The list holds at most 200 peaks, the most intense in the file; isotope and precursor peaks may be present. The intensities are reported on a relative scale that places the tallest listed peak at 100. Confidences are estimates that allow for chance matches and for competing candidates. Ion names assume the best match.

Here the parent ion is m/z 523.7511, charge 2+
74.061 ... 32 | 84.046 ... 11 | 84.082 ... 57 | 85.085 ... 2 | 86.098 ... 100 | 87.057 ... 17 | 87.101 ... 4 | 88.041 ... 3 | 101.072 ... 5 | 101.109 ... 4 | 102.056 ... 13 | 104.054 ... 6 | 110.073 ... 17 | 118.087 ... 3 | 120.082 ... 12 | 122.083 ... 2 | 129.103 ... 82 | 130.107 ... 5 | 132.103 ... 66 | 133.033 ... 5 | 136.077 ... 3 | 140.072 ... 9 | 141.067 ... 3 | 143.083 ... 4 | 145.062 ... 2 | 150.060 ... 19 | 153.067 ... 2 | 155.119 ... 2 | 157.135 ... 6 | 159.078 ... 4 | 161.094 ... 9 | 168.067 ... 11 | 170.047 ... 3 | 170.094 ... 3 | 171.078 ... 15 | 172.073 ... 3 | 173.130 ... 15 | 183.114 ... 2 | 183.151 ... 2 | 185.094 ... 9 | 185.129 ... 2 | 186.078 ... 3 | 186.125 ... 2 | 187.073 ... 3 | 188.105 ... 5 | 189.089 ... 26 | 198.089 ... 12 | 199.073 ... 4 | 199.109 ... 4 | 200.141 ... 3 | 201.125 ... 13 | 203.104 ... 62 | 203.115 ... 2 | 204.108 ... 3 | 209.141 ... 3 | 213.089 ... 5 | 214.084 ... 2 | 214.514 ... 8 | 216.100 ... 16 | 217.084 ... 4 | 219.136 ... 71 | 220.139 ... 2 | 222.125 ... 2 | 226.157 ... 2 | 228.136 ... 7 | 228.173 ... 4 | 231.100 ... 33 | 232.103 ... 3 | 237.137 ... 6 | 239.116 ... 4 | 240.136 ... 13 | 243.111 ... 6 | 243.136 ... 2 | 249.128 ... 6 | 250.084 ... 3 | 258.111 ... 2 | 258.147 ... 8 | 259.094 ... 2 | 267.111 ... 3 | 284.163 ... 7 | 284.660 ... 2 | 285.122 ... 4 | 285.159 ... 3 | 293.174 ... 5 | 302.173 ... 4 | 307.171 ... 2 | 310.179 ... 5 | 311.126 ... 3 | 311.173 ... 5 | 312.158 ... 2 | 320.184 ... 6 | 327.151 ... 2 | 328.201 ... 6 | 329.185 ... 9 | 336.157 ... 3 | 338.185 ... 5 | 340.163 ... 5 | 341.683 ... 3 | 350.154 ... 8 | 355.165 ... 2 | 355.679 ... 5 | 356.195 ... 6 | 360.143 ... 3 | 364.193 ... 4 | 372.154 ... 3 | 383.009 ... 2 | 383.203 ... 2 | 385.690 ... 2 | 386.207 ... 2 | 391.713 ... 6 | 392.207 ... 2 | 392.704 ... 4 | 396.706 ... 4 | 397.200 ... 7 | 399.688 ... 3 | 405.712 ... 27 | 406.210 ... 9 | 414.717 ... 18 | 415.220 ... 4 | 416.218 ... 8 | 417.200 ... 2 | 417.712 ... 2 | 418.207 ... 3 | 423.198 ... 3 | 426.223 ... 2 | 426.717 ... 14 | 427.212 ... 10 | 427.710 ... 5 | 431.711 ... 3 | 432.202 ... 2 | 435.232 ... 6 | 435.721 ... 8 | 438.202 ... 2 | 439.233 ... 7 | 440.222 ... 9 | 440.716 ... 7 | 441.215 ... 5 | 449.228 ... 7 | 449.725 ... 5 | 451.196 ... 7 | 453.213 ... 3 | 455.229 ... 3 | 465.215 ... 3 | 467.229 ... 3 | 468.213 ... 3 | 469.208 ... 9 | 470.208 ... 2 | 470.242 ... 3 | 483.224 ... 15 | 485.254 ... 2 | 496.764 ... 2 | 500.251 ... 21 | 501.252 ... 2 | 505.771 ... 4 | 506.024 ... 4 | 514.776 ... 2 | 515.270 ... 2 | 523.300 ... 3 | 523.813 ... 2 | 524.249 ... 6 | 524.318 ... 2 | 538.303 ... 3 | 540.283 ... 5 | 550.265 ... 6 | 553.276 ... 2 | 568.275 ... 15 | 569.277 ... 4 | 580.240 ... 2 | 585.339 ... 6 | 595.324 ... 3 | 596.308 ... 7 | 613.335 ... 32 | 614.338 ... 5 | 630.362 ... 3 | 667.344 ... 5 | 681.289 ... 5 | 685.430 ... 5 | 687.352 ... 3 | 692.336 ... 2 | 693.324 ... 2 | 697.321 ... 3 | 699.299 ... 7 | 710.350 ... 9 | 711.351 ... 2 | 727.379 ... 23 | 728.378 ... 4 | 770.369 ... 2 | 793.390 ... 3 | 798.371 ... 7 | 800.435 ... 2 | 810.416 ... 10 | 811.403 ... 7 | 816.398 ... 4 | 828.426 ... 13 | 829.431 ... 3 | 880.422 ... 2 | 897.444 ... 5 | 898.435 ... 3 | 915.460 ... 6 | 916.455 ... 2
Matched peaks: 74.061 a1; 84.046 imm. E-H2O; 102.056 imm. E; 104.054 imm. M; 110.073 imm. H; 150.060 y1; 203.104 a2; 204.108 a2 isotope; 213.089 b2-H2O; 231.100 b2; 232.103 b2 isotope; 243.136 y4++; 249.128 y2; 350.154 b6++; 360.143 b3; 399.688 b7++; 440.222 b8-H2O++; 449.228 b8++; 449.725 b8++ isotope; 485.254 y4; 681.289 b6-H2O; 687.352 y6; 699.299 b6; 770.369 a7; 798.371 b7; 816.398 y7; 897.444 b8; 898.435 b8 isotope
Ranked matches: {"TEETTHVVM": "very high, 99%"}
PTMs: none
Monoisotopic mass: 1045.4750 Da
Explained intensity: 18%
Bonds covered: 6 of 8
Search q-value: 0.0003
Source protein: Breast cancer type 1 susceptibility protein (BRCA1, P38398)
Precursor neutral mass: 1045.488 Da
Residues whose order the peaks leave open: T1-E2

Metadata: The sample comes from Homo sapiens. No protease was used to prepare these peptides. The peptide ions were fragmented by HCD; the mass spectrometer was Q Exactive HF.